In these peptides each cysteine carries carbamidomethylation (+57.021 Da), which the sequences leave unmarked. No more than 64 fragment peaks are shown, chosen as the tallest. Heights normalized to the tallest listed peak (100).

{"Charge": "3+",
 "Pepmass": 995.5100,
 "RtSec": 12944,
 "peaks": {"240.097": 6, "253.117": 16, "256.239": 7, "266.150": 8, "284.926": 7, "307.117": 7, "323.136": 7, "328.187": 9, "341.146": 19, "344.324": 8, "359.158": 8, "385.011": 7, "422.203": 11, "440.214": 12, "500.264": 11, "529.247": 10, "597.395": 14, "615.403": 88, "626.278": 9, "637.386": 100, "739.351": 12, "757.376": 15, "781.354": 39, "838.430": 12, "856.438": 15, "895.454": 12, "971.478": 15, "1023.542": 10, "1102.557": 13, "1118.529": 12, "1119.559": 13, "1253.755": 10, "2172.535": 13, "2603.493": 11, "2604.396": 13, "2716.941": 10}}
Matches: {"EQTVADLVDFPVSFVESVKIPTACVAY": "90%"}
Modifications: only the fixed ones
Calculated monoisotopic mass: 2983.4889 Da
Explained intensity: 36%
Backbone bonds with an ion: 7 of 26
Precursor neutral mass: 2983.508 Da
Residues whose order the peaks leave open: E1-T3, V4-L7, P11-I20, P21-V25, A26-Y27
Assignments: 253.117 is y2 | 781.354 is y7 | 359.158 is b3 | 757.376 is b7 | 856.438 is b8 | 971.478 is b9 | 1118.529 is b10 | 1102.557 is b20++ | 240.097 is b2-H2O | 341.146 is b3-H2O | 440.214 is b4-H2O | 626.278 is b6-H2O | 739.351 is b7-H2O | 838.430 is b8-H2O | 328.187 is int. DLV

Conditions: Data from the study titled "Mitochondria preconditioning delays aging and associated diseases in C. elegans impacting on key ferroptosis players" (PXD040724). This sample is of Caenorhabditis elegans origin. Experimental condition: material: whole worms; extract: tryptic digest of worm lysate. The peptides result from digestion with trypsin. Instrument used: Q Exactive.